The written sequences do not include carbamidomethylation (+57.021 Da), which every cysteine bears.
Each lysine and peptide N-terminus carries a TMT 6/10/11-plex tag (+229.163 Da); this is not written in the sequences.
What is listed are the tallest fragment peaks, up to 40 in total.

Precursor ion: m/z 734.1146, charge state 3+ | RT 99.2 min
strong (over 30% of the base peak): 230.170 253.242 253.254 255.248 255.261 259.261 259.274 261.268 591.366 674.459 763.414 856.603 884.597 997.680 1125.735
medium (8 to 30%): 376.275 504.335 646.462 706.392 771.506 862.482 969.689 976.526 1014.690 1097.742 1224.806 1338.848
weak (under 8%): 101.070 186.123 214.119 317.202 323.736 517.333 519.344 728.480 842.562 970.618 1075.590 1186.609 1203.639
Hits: {"SKPIIQVNVGDSQK": 0.99}
Modified residues: only the fixed ones | Molecular formula: C89[13C]12H173N22[15N]3O28 | Error: +1.1 ppm | Share of listed intensity explained: 57% | Backbone bonds with an ion: 13 of 13 | Neutral mass: 2199.322 Da | Termini: one end was not made by the enzyme
Marked peaks:
101.070,immonium Q
186.123,int VN-CO
214.119,int VN
230.170,cleaved tag
317.202,b1
376.275,y1
504.335,y2
591.366,y3
646.462,a2
674.459,b2
706.392,y4
763.414,y5
771.506,b3
856.603,a4
862.482,y6
884.597,b4
969.689,a5
976.526,y7
997.680,b5
1075.590,y8
1097.742,a6
1125.735,b6
1224.806,b7
1338.848,b8

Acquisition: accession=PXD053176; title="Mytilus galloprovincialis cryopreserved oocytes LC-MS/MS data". Taxon: Mytilus galloprovincialis. Sample conditions: material: oocytes; multiplexed conditions: seawater control, DMSO 1.5 M, ethylene glycol 1.5 M, each cryoprotectant with flash freezing or monitored slow freezing; fraction: 7. Protein digestion was performed with trypsin. The instrument was LTQ Orbitrap Elite.